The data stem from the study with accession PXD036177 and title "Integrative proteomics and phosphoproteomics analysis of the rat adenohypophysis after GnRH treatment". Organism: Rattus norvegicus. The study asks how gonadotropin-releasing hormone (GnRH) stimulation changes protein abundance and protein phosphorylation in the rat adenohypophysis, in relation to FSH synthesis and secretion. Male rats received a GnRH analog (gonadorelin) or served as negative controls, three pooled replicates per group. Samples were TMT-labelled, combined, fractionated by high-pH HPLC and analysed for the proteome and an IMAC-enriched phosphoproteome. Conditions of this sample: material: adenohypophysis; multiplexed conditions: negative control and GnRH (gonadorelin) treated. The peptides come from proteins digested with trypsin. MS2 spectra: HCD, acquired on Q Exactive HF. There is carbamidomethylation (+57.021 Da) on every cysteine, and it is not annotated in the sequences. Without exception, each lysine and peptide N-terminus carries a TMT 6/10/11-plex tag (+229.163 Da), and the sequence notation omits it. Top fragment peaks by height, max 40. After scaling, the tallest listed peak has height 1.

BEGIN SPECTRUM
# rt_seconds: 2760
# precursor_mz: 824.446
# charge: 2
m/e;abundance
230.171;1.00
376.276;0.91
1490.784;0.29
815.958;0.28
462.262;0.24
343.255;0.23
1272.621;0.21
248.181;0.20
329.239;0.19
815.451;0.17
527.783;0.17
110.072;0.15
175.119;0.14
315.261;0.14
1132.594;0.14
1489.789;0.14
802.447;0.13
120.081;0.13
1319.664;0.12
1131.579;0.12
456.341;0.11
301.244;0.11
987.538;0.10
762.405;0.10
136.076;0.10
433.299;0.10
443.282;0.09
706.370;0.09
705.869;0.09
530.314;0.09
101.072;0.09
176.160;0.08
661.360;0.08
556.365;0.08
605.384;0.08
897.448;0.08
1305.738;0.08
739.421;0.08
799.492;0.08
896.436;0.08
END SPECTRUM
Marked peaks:
120.081,F immonium
230.171,tag ion
301.244,a1
329.239,b1
376.276,y1
443.282,b2
530.314,b3
661.360,b4
739.421,y4
762.405,b5
815.451,parent-H2O²⁺
815.958,parent-H2O²⁺ isotope
987.538,y6
1272.621,b9
1319.664,y9
First choice: VNSMTFTFDK, 0.99
Molecular formula: C69[13C]8H120N14[15N]2O21S | Theoretical neutral mass: 1646.8744 Da | Intensity explained: 53% | Bonds covered: 7 of 9 | From protein: Nodal modulator 1 (Nomo1, D3ZSA9) | Organism: Rattus norvegicus | Stretches of unproven order: T7-D9